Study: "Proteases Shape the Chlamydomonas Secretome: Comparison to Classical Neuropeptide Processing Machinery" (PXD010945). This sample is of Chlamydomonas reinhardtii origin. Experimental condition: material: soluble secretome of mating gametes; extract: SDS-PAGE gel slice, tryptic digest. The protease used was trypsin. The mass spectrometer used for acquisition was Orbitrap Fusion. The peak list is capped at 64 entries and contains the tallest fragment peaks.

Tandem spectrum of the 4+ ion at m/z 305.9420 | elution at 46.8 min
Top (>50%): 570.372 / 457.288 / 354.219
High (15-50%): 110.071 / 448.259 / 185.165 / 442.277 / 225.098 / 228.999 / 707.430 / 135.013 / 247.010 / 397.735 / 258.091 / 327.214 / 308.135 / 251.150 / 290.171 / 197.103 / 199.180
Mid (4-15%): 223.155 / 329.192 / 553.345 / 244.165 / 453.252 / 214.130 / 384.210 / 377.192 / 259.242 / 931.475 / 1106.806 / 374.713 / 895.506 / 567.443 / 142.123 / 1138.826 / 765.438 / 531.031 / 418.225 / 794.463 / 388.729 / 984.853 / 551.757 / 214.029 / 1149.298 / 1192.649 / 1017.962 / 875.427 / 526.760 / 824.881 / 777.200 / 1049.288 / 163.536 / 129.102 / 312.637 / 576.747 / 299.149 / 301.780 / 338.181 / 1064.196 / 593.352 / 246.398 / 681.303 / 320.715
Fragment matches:
y2 244.165
y4 457.288
y5 570.372
y6 707.430
y6++ 354.219
y7 794.463
y7++ 397.735
y8 895.506
y8++ 448.259
y1-H2O 129.102
y5-NH3 553.345
y7-H2O++ 388.729
a2 185.165
int. SH-CO 197.103
int. GR 214.130
int. HL-CO 223.155
int. SH 225.098
int. HL 251.150
int. LGR 327.214
int. SHL 338.181
H immonium 110.071
Best match: VLLTSHLGRPK (confidence 0.99)
Mods: none | Molecular formula: C55H97N17O14 | Calculated monoisotopic mass: 1219.7401 Da | Precursor error: -1.0 ppm | Share of listed intensity explained: 54% | Cleavages seen: 6 of 10 | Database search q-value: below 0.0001 | Order taken from the database: V1-L3, G8-R9, P10-K11